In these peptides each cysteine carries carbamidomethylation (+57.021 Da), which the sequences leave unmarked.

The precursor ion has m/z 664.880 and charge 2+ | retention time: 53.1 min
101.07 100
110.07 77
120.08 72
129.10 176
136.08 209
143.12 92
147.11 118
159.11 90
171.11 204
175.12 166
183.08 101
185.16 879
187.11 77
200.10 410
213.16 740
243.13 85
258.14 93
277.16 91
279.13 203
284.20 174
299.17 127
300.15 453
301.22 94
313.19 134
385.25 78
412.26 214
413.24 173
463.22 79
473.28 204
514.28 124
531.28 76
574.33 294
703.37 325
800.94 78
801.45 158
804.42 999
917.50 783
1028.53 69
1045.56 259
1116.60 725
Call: IVAQLTETGGALR
Est. probability: 99%
PTMs: none | Formula: C57H101N17O19 | Calculated mass: 1327.7460 Da | Explained intensity: 73% | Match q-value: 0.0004 | Stretches of unproven order: I1-V2, G9-L12
Labelled peaks:
mz,ion
804.42,y8
185.16,a2
917.50,y9
213.16,b2
1116.60,y11
200.10,internal AQ
703.37,y7
574.33,y6
1045.56,y10
412.26,b4
171.11,internal VA
473.28,y5
284.20,b3
175.12,y1
313.19,internal AQL
299.17,internal VAQ
514.28,y10-H2O^2
101.07,imm Q
143.12,internal VA-CO
1028.53,y10-NH3

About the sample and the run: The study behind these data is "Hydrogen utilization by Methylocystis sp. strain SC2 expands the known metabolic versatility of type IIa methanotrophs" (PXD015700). The sample material stems from Methylocystis hydrogenophila. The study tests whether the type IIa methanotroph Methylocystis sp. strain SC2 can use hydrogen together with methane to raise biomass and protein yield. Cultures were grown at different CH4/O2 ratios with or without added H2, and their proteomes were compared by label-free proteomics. Conditions of this sample: strain: SC2; material: cells. Peptides were generated by digestion with trypsin. Mass spectrometer used: Q Exactive.